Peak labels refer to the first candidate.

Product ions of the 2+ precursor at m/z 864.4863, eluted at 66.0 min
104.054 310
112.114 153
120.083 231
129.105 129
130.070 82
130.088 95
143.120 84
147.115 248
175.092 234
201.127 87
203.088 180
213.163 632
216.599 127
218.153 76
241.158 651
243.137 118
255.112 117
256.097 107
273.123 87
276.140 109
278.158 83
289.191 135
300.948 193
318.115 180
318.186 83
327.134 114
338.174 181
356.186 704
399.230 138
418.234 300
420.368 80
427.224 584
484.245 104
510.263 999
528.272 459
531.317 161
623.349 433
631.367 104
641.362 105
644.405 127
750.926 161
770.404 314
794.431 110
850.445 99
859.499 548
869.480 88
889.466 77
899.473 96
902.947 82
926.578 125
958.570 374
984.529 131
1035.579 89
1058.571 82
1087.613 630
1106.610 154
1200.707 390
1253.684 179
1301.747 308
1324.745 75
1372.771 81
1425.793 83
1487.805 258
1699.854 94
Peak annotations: 112.114 a1, 129.105 y1-H2O, 130.088 y1-NH3, 147.115 y1, 201.127 y2-NH3, 213.163 a2, 218.153 y2, 241.158 b2, 243.137 internal LE, 289.191 y3, 338.174 b3-H2O, 356.186 b3, 399.230 a4, 418.234 y4, 427.224 b4, 510.263 b5-H2O, 528.272 b5, 531.317 y5, 623.349 b6-H2O, 641.362 b6, 644.405 y6, 770.404 b7, 859.499 y8, 869.480 b8, 958.570 y9, 1087.613 y10, 1200.707 y11, 1301.747 y12, 1487.805 y14
Proposed peptides:
* [Delta:H(2)C(2)]-ITDATLEVSQLIEAAK 85%
Modifications: an acetaldehyde adduct on the N-terminus | Precursor mass error: +13.2 ppm | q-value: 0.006 | Protein match: Acetaldehyde dehydrogenase (BTBSAS_20015, A0A1D2LUF8) | Position in protein: 4-19 | Organism: Brochothrix thermosphacta | Observed mass: 1726.958 Da | Order taken from the database: I1-T2, S9-Q10

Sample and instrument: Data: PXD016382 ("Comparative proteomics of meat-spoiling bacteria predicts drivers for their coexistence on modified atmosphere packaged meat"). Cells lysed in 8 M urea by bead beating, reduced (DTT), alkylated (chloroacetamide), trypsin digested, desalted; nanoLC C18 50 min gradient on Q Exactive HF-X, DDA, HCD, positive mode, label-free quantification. Conditions of this sample: material: bacterial cells; medium: meat simulation medium; time: exponential growth phase. Protease used: trypsin. The fragmentation method was HCD, and the measurements were made on Q Exactive HF-X.